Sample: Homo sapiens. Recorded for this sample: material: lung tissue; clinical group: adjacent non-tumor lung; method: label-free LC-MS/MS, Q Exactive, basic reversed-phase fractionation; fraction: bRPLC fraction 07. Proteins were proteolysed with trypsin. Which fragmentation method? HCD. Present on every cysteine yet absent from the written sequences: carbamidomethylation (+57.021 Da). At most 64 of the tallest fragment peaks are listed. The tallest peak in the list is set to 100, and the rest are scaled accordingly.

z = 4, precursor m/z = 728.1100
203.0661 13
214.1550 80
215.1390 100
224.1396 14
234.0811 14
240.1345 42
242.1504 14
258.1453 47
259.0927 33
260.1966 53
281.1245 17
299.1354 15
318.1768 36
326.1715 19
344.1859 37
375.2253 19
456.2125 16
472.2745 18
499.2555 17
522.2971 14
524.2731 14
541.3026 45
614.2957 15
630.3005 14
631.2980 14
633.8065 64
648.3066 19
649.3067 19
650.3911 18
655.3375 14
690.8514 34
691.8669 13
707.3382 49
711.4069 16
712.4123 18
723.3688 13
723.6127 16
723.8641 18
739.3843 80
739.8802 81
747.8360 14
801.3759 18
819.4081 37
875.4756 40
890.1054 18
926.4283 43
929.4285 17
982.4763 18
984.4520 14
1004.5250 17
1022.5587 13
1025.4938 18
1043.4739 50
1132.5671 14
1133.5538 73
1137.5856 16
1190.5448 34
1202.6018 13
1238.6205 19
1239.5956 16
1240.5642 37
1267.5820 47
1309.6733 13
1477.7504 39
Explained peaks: 739.8802 (y13^2+i), 739.3843 (y13^2), 214.1550 (a2), 258.1453 (y2-H2O), 1267.5820 (b11-H2O), 926.4283 (b8-NH3), 240.1345 (internal PAA), 1477.7504 (y13), 690.8514 (y12^2), 1238.6205 (y10), 375.2253 (y3), 650.3911 (y5), 723.8641 (parent-NH3^4), 890.1054 (y23^3), 1025.4938 (b9-NH3), 456.2125 (internal PAATD), 1137.5856 (y9), 723.6127 (parent-H2O^4), 655.3375 (y11^2), 242.1504 (b2), 522.2971 (y4), 224.1396 (b2-H2O), 1022.5587 (y8), 1309.6733 (y11)
Likeliest peptide: QISDVERDVQN(deam)FPAATDEKDKFVEK (0.45) / QISDVERDVQ(deam)NFPAATDEKDKFVEK (0.35) / Q(deam)ISDVERDVQNFPAATDEKDKFVEK (0.05) / other (0.15)
Source protein: Protein diaphanous homolog 1 (DIAPH1, O60610); Species: Homo sapiens